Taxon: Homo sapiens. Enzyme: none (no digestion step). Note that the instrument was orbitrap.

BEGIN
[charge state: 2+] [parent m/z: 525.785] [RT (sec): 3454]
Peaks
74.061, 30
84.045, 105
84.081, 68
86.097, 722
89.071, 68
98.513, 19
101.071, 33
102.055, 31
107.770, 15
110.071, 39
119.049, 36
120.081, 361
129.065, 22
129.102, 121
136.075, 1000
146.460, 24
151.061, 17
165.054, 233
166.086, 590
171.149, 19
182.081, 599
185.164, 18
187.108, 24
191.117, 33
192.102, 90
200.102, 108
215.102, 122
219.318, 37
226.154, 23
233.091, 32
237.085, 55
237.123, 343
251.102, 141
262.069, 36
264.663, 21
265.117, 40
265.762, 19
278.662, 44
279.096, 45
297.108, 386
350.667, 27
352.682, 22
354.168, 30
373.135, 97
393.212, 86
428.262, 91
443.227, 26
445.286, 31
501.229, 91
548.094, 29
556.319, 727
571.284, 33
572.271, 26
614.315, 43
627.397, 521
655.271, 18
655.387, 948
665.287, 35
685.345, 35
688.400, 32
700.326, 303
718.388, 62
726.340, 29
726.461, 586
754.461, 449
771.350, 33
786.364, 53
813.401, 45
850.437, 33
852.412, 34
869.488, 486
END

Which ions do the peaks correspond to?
{"y1 +Y": 182.081, "y2 +D": 297.108, "b4": 428.262, "b5 +Q": 556.319, "b5²⁺": 278.662, "b6 +V": 655.387, "b7 +V": 754.461, "b8 +D": 869.488, "y2-H2O": 279.096, "a6": 627.397, "a7": 726.461, "internal VD-CO": 187.108, "internal AQ": 200.102, "internal VD": 215.102, "Q-NH3 immonium": 84.045, "L/I immonium": 86.097, "Q immonium": 101.071, "Y immonium": 136.075}

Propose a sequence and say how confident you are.
RISAQVVDY
Confidence: 0.98

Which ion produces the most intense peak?
m/z 136.075 represents Y immonium, namely the immonium ion of tyrosine.

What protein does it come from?
Tyrosine-protein phosphatase non-receptor type 23 (PTPN23, Q9H3S7), residues 205 to 213.